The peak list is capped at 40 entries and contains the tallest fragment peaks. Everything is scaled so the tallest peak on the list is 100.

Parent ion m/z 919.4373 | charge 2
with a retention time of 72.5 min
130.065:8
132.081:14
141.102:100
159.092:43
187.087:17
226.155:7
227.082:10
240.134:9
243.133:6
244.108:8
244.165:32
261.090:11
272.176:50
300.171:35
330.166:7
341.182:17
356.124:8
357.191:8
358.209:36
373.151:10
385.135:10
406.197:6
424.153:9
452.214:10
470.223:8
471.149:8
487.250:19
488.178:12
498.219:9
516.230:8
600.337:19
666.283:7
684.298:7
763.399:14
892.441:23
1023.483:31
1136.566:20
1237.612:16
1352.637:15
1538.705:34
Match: IWGEDTLMEYLENPK
Estimated probability: 99%
Elemental formula: C83H124N18O27S | Calculated monoisotopic mass: 1836.8604 Da | Error: -0.2 ppm | Taxon: Homo sapiens | Neutral mass: 1836.860 Da | Order not shown by the fragments: I1-W2, P14-K15
Peak identities: imm W = 159.092; y_2-H2O+ = 226.155; internal LE = 243.133; internal WG = 244.108; y_2+ = 244.165; internal ME = 261.090; a_2+ = 272.176; b_2+ = 300.171; internal DTL = 330.166; y_3-NH3+ = 341.182; b_3+ = 357.191; y_3+ = 358.209; internal WGE = 373.151; internal EYL = 406.197; internal MEY = 424.153; y_4-NH3+ = 470.223; y_4+ = 487.250; internal WGED = 488.178; y_5+ = 600.337; b_6-H2O+ = 684.298; y_6+ = 763.399; y_7+ = 892.441; y_8+ = 1023.483; y_9+ = 1136.566; y_10+ = 1237.612; y_11+ = 1352.637; y_13+ = 1538.705

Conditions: The sample under study is from Homo sapiens. Conditions of this sample: clinical group: histologically normal; time: adult; material: CD4+ T cells; extract: basic reversed-phase peptide fractionation; method: basic reversed-phase fractionation, LTQ Orbitrap Elite; fraction: 22. MS/MS fragmentation: HCD.